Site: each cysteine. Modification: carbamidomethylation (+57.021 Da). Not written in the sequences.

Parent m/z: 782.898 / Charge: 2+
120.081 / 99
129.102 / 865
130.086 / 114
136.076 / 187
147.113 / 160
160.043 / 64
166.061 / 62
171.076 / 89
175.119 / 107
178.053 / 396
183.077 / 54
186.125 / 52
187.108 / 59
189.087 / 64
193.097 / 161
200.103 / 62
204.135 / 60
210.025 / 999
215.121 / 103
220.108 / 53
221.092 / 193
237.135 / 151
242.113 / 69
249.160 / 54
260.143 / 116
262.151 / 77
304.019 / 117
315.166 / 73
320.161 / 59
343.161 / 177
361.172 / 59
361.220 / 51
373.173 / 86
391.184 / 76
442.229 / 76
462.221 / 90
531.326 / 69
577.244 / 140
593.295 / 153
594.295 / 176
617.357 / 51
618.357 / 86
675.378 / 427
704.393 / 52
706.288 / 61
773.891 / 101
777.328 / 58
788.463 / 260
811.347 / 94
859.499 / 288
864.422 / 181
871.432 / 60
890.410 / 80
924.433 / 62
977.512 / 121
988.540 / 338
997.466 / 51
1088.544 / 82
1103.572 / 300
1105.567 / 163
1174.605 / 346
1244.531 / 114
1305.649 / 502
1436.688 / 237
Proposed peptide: KMMADEALGSGLVSR
Match confidence: near certain, 99%
Lower-ranked matches: none
Molecular formula: C64H113N19O22S2; Intensity explained: 40%; Bond coverage: 13 of 14; Species: Homo sapiens; Measured neutral mass: 1563.781 Da
Peak identities: 175.12 is y1, 260.14 is b2, 262.15 is y2, 315.17 is internal LGSG, 361.22 is y3, 373.17 is b3-H2O, 391.18 is b3, 462.22 is b4, 531.33 is y5, 577.24 is b5, 618.36 is y6, 675.38 is y7, 706.29 is b6, 773.89 is prec-H2O 2+, 777.33 is b7, 788.46 is y8, 859.50 is y9, 890.41 is b8, 988.54 is y10, 1103.57 is y11, 1174.61 is y12, 1305.65 is y13, 1436.69 is y14

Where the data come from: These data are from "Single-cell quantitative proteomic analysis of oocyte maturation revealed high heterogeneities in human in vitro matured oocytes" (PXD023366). Sampled organism(s): Homo sapiens. The digesting enzyme was trypsin. The mass spectrometer used was Q Exactive HF, with HCD as the fragmentation method.